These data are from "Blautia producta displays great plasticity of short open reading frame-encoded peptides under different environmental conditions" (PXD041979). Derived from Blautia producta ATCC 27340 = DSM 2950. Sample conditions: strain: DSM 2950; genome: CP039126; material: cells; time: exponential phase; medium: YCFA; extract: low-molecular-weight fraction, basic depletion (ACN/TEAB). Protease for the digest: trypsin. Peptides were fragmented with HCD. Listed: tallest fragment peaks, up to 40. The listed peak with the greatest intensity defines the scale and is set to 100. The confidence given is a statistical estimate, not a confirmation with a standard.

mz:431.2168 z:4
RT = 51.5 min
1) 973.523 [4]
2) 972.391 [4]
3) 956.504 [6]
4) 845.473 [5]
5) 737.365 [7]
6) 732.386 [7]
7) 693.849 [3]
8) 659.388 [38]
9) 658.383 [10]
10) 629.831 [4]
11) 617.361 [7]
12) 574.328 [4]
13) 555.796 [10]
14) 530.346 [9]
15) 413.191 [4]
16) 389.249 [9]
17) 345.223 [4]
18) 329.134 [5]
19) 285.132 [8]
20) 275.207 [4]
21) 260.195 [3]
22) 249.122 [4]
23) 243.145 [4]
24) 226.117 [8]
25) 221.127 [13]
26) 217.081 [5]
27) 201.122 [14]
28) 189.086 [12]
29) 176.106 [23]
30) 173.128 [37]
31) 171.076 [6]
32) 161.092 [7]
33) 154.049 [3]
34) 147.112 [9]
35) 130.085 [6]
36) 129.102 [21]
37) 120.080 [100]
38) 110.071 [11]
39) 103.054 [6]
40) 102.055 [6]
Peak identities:
* 147.112 = y1
* 275.207 = y2
* 389.249 = y3
* 617.361 = y5
* 732.386 = y6
* 845.473 = y7
* 973.523 = y8
* 555.796 = y9^2+
* 693.849 = y11^2+
* 737.365 = y12^2+
* 249.122 = b2
* 129.102 = y1-18
* 130.085 = y1-17
* 956.504 = y8-17
* 221.127 = a2
* 161.092 = internal TS-28
* 171.076 = internal TS-18
* 189.086 = internal TS
* 217.081 = internal SE
* 243.145 = internal NK
* 285.132 = internal FH
* 413.191 = internal FHQ
* 102.055 = imm E
* 110.071 = imm H
* 120.080 = imm F
Candidates, best first:
1. FTSEFHQLDDINKK	0.99
Mods: none
Molecular formula: C77H116N20O25
Mass error: -2.3 ppm
Backbone bonds with an ion: 10 of 13
Organism: Blautia producta
Measured neutral mass: 1720.838 Da